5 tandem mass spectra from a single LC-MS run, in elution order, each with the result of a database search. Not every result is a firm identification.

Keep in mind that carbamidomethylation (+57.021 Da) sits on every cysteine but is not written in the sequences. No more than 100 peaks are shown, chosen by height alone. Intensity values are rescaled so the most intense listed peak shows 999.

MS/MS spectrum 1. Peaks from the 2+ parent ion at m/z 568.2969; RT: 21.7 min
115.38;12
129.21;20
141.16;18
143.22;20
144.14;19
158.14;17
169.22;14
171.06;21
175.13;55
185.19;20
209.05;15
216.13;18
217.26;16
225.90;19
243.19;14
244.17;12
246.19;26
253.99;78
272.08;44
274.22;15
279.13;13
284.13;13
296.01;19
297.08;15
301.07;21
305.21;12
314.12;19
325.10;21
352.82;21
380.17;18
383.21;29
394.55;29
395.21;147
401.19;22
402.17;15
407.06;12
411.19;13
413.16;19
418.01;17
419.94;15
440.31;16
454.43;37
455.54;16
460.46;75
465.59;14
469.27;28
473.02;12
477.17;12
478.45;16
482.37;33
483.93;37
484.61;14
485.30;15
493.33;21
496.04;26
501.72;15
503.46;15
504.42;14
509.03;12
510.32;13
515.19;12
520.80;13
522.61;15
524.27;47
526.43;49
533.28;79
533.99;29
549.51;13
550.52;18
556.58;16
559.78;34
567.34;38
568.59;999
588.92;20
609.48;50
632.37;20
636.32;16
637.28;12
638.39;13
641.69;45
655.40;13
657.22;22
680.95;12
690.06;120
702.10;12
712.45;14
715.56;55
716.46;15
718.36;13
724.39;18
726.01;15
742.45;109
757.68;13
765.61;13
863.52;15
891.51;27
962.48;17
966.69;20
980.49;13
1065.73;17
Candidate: unknown

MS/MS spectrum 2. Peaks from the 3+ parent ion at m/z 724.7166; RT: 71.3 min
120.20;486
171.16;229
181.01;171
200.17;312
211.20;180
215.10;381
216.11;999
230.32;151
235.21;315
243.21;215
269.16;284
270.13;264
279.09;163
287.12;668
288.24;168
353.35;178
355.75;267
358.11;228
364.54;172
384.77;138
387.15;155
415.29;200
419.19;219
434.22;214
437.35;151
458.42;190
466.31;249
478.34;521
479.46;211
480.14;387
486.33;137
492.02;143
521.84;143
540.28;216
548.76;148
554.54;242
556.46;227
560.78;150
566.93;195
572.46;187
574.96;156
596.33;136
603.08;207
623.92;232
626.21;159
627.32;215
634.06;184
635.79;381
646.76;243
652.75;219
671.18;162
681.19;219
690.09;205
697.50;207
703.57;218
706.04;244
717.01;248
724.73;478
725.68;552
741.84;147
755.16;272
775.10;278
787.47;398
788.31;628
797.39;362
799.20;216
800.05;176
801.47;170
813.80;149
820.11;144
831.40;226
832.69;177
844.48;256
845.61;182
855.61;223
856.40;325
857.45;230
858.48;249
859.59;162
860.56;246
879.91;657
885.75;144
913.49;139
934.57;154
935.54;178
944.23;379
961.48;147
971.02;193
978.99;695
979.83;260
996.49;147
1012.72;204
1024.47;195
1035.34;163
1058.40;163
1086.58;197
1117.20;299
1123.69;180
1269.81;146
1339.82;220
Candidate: SQAQAIYAAQNLGHFGLNLR, probability 95%
Monoisotopic mass: 2171.1236 Da
Interpreted peaks: 216.11 [b2] | 978.99 [y18²⁺] | 287.12 [b3] | 879.91 [y16²⁺] | 120.20 [F immonium] | 787.47 [y14²⁺] | 856.40 [y7] | 269.16 [b3-H2O] | 706.04 [y13²⁺] | 857.45 [y7 13C] | 1339.82 [y12] | 415.29 [b4] | 572.46 [y5] | 913.49 [y8] | 486.33 [b5]

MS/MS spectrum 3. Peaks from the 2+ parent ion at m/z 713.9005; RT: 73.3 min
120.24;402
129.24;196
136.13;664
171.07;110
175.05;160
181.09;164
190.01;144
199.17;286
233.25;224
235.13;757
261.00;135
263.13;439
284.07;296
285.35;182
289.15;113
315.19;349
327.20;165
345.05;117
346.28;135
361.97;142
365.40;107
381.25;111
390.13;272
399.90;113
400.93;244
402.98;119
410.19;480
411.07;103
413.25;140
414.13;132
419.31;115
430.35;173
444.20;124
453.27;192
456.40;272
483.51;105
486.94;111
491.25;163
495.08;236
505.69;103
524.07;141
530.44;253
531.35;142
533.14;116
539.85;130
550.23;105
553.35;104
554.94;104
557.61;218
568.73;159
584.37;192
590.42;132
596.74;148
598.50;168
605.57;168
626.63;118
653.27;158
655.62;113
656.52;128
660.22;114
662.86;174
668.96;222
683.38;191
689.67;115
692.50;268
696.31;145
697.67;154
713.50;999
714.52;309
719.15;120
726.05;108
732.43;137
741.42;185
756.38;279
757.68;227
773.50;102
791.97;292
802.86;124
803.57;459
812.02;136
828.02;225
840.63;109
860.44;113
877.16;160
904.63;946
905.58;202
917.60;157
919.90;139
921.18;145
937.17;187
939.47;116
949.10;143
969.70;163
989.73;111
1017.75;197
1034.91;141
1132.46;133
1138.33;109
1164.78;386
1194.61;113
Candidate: YVFITGGVVSSLGK, probability 85%
Monoisotopic mass: 1425.7868 Da
Interpreted peaks: 904.63 [y10] | 235.13 [a2] | 410.19 [b3] | 803.57 [y9] | 263.13 [b2] | 120.24 [F immonium] | 1164.78 [y12] | 905.58 [y10 13C] | 1017.75 [y11] | 129.24 [y1-H2O] | 491.25 [y5] | 590.42 [y6] | 411.07 [b3 13C]

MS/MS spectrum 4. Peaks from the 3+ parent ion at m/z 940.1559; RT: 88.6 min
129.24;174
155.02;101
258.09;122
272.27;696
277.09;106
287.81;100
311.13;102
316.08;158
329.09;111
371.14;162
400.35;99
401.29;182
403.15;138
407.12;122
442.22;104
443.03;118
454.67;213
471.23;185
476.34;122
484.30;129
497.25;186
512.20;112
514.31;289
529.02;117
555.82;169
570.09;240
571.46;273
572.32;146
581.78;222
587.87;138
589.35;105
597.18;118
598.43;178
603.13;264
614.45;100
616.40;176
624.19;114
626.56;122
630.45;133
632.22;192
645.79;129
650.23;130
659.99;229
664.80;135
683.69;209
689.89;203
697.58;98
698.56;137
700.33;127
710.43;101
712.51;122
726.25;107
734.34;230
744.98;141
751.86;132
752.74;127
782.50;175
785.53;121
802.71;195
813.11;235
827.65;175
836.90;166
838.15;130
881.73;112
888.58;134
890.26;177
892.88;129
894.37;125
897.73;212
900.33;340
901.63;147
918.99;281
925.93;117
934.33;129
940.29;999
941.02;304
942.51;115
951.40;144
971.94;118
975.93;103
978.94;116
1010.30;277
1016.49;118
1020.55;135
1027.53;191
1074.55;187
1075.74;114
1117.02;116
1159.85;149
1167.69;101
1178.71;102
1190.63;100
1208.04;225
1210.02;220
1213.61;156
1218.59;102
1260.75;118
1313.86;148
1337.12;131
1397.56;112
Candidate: KLDITTLDGGSAGSVELNEAIYGLEPR, probability 45%
Interpreted peaks: 272.27 [y2] | 514.31 [y4] | 571.46 [y5 or b5] | 734.34 [y6] | 1210.02 [b24²⁺] | 401.29 [y3] | 751.86 [y13²⁺] | 934.33 [prec-H2O³⁺] | 785.53 [b7]

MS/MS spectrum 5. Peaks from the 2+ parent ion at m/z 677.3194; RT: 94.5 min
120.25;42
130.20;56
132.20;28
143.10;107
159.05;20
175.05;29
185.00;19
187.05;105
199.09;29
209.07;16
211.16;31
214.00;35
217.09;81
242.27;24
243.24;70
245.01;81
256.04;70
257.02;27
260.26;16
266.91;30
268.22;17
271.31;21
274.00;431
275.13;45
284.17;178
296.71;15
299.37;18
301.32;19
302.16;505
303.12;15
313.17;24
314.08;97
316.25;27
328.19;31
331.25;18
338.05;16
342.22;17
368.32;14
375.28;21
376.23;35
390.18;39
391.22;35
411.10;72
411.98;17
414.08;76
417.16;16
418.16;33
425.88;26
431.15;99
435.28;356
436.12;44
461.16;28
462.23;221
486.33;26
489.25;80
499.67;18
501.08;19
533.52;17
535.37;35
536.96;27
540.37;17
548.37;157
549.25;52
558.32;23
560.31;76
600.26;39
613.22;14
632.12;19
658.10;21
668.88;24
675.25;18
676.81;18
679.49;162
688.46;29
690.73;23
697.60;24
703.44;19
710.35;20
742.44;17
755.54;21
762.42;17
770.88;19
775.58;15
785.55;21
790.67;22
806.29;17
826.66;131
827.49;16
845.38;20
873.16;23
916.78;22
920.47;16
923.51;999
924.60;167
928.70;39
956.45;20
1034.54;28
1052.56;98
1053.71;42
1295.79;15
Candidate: no confident match

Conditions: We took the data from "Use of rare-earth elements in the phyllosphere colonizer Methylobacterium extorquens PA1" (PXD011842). The sample originates from Methylorubrum extorquens PA1. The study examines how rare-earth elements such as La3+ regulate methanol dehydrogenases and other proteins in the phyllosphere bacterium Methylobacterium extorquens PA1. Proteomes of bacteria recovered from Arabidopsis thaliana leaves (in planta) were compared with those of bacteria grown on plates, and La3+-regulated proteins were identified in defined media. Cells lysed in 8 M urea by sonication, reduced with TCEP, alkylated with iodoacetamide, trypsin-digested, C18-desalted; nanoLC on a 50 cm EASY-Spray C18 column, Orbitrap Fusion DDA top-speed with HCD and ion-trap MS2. The sample: strain: PA1; material: bacterial cells. Digestion: trypsin. Peptides were fragmented with HCD and the spectra were recorded on Orbitrap Fusion. Expect fragment mass errors of up to 0.5 m/z.